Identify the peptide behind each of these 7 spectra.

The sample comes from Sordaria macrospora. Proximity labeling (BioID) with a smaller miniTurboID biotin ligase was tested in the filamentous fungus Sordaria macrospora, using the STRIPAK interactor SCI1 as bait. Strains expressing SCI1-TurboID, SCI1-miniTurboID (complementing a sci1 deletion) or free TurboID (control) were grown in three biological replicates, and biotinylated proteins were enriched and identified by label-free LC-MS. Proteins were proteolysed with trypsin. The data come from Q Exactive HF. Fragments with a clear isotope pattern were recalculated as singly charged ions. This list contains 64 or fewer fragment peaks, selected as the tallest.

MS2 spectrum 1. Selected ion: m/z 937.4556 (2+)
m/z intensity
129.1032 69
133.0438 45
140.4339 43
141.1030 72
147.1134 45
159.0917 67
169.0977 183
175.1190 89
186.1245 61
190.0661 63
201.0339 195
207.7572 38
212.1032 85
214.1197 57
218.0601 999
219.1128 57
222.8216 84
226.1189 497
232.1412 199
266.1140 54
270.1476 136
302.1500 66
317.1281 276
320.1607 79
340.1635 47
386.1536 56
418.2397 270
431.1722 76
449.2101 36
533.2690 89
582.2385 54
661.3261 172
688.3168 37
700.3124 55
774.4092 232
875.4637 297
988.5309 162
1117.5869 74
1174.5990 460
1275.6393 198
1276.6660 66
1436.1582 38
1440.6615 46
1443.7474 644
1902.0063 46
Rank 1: GC(cam)VNPATGELTLQDSVGR
Confidence in the match: 0.99
Fragment annotation: 133.0438 is C(cam) immonium, 141.1030 is int PA-CO, 169.0977 is int PA, 175.1190 is y1, 186.1245 is int VN-CO, 190.0661 is a2, 212.1032 is int NP, 214.1197 is int VN, 218.0601 is b2, 232.1412 is y2, 270.1476 is int PAT, 317.1281 is b3, 418.2397 is y4, 431.1722 is b4, 533.2690 is y5, 582.2385 is b6-NH3, 661.3261 is y6, 700.3124 is b7, 774.4092 is y7, 875.4637 is y8, 988.5309 is y9, 1117.5869 is y10, 1174.5990 is y11, 1275.6393 is y12, 1443.7474 is y14

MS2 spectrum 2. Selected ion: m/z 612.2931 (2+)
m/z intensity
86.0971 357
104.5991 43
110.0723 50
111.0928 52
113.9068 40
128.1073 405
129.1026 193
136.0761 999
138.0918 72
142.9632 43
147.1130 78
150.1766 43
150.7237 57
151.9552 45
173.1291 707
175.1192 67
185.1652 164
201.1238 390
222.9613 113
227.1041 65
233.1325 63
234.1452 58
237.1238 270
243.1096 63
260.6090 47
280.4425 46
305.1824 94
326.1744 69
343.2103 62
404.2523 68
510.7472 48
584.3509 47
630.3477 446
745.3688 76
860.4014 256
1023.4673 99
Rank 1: VTYDDPEVASK
Confidence in the match: 0.99
Fragment annotation: 129.1026 is y1-H2O, 136.0761 is Y immonium, 147.1130 is y1, 173.1291 is a2, 201.1238 is b2, 227.1041 is int PE, 234.1452 is y2, 305.1824 is y3, 326.1744 is int PEV, 404.2523 is y4, 630.3477 is y6, 745.3688 is y7, 860.4014 is y8, 1023.4673 is y9

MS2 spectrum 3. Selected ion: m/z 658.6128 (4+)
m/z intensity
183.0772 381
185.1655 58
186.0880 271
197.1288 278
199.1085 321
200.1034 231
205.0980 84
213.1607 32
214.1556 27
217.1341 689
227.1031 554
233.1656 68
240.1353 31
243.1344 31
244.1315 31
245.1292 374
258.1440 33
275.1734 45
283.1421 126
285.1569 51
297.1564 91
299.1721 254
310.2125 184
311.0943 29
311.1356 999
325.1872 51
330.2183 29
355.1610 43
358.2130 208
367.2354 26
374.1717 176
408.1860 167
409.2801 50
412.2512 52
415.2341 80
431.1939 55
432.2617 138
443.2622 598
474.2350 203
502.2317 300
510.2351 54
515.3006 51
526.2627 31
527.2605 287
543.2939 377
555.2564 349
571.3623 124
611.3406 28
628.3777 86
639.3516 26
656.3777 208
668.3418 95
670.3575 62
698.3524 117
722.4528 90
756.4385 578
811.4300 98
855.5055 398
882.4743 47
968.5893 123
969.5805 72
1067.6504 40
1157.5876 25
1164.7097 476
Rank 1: (pyro)-QAQPFLGQLPEFGAPVIVGQKPAQK
Confidence in the match: 0.99
Fragment annotation: 183.0772 is b2, 185.1655 is int VI-CO, 186.0880 is int GQ, 197.1288 is int PV, 199.1085 is int PE-CO, 200.1034 is int AQ, 205.0980 is int FG, 213.1607 is int VI, 217.1341 is int PF-CO, 227.1031 is int PE, 245.1292 is int PF, 258.1440 is y2-NH3, 275.1734 is y2, 283.1421 is a3, 285.1569 is int VGQ, 297.1564 is int AQP, 299.1721 is int LGQ, 310.2125 is int PVI, 311.1356 is b3, 325.1872 is int GAPV, 358.2130 is int PFL, 374.1717 is int PEF, 408.1860 is b4, 409.2801 is int PVIV, 415.2341 is int PFLG, 431.1939 is int PEFG, 443.2622 is y4, 502.2317 is int PEFGA, 527.2605 is a5, 543.2939 is int PFLGQ, 555.2564 is b5, 571.3623 is y5, 656.3777 is int PFLGQL, 668.3418 is b6, 756.4385 is y7, 855.5055 is y8, 968.5893 is y9, 1067.6504 is y10, 1164.7097 is y11

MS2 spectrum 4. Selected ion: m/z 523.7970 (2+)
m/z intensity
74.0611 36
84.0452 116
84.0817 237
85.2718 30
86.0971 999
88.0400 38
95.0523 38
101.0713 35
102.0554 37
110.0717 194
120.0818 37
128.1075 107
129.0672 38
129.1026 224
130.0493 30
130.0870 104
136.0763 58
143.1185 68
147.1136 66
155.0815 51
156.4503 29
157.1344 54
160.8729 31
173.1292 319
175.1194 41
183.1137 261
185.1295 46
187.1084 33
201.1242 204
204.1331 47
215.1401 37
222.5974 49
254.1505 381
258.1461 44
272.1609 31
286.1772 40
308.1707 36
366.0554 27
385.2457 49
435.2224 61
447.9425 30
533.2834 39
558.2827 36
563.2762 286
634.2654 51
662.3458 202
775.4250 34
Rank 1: VTALVGASGSGK
Confidence in the match: 0.99
Fragment annotation: 74.0611 is T immonium, 84.0817 is K-NH3 immonium, 86.0971 is L/I immonium, 101.0713 is int GA-CO, 129.0672 is int GA, 129.1026 is y1-H2O, 130.0870 is y1-NH3, 147.1136 is y1, 157.1344 is int AL-CO, 173.1292 is a2, 183.1137 is b2-H2O, 185.1295 is int AL, 187.1084 is y2-NH3, 201.1242 is b2, 204.1331 is y2, 254.1505 is b3-H2O, 272.1609 is b3, 286.1772 is int TAL, 385.2457 is b4, 435.2224 is y5, 563.2762 is y7, 662.3458 is y8, 775.4250 is y9

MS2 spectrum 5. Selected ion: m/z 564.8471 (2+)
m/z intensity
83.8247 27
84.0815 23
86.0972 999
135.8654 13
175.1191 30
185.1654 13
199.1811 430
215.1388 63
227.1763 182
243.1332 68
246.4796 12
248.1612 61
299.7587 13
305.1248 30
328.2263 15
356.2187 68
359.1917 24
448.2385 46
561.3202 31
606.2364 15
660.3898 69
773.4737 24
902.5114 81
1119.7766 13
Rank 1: ILELVLAETK
Confidence in the match: 0.99
Fragment annotation: 84.0815 is K-NH3 immonium, 86.0972 is L/I immonium, 199.1811 is a2, 215.1388 is int LE-CO, 227.1763 is b2, 243.1332 is int LE, 248.1612 is y2, 328.2263 is a3, 356.2187 is b3, 359.1917 is y3-H2O, 448.2385 is y4, 561.3202 is y5, 660.3898 is y6, 773.4737 is y7, 902.5114 is y8

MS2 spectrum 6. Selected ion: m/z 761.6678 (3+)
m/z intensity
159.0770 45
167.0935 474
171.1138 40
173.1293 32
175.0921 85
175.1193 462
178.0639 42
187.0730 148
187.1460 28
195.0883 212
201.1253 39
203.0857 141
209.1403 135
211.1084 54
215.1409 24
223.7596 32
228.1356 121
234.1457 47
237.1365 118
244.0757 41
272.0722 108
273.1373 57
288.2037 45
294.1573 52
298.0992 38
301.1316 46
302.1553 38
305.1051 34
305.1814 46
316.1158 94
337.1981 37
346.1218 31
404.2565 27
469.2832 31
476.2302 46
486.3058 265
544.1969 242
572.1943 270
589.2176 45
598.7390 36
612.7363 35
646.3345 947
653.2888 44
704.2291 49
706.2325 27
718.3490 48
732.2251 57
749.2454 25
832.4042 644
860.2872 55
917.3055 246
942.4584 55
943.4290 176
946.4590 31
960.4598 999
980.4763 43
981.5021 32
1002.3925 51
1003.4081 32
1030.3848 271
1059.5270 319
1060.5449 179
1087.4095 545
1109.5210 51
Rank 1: (pyro)-QC(cam)YHC(cam)QGLGHVQADC(cam)PTLR
Confidence in the match: 0.99
Fragment annotation: 159.0770 is int AD-CO, 167.0935 is int GH-CO, 171.1138 is int GL, 175.1193 is y1, 187.0730 is int AD, 187.1460 is int TL-CO, 195.0883 is int GH, 209.1403 is int HV-CO, 215.1409 is int TL, 228.1356 is int VQ, 237.1365 is int HV, 244.0757 is a2, 272.0722 is b2, 273.1373 is int YH-CO, 288.2037 is y2, 294.1573 is int GHV, 298.0992 is int HC(cam), 301.1316 is int YH, 346.1218 is int C(cam)QG, 469.2832 is y4-NH3, 486.3058 is y4, 544.1969 is a4, 572.1943 is b4, 589.2176 is int YHC(cam)Q, 612.7363 is b10 2+, 646.3345 is y5, 704.2291 is a5, 732.2251 is b5, 832.4042 is y7, 860.2872 is b6, 917.3055 is b7, 942.4584 is y8-H2O, 943.4290 is y8-NH3, 960.4598 is y8, 1002.3925 is a8, 1030.3848 is b8, 1059.5270 is y9, 1087.4095 is b9

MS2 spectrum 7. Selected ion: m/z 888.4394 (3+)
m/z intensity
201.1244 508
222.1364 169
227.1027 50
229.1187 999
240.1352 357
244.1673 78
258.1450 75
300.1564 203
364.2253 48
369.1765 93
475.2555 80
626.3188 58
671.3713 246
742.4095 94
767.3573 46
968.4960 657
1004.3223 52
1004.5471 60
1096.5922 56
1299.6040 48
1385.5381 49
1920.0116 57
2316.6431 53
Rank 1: VEAPAAEEKTEGPEEKPEAPVAQEK
Confidence in the match: 0.90
Fragment annotation: 201.1244 is a2, 227.1027 is int PE, 229.1187 is b2, 240.1352 is int APA, 258.1450 is y2-H2O, 300.1564 is b3, 369.1765 is int EAPA, 475.2555 is y4, 626.3188 is int PAAEEK, 671.3713 is y6, 742.4095 is y7, 968.4960 is y9, 1096.5922 is y10